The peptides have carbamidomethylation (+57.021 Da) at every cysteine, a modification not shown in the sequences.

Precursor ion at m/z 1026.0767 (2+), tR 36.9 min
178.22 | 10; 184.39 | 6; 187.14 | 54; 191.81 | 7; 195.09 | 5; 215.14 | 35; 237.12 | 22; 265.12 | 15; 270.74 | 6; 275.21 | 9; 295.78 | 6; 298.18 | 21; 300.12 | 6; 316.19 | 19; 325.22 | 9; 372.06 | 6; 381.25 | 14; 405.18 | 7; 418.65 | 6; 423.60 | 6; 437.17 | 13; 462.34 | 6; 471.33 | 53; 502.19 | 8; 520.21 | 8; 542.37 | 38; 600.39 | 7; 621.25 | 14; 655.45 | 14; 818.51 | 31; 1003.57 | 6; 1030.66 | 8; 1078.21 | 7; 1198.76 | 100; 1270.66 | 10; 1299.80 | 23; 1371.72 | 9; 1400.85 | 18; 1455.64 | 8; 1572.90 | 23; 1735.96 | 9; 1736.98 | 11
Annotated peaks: 275.21 is y2, 471.33 is y4, 542.37 is y5, 655.45 is y6, 818.51 is y7, 1030.66 is y9, 1198.76 is y11, 1299.80 is y12, 1400.85 is y13, 1572.90 is y15, 1735.96 is y16, 215.14 is b2, 316.19 is b3, 298.18 is b3-H2O, 187.14 is a2, 237.12 is TY-CO internal, 265.12 is TY internal, 325.22 is PVK internal, 381.25 is PALV internal, 437.17 is TYGD internal
Best candidate: TITYGDTTPALVYIAPVKK
Match probability: 0.99
Bond coverage: 12 of 18
Source protein: Hypothetical lipoprotein (Fjoh_0405, A5FMX3)
Position in protein: 174-192
Species: Flavobacterium johnsoniae
Termini: one end was not made by the enzyme

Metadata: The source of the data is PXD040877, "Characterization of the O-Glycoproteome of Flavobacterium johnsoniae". organism=Flavobacterium johnsoniae UW101. The peptides come from proteins digested with trypsin. Recorded on Orbitrap Fusion Lumos.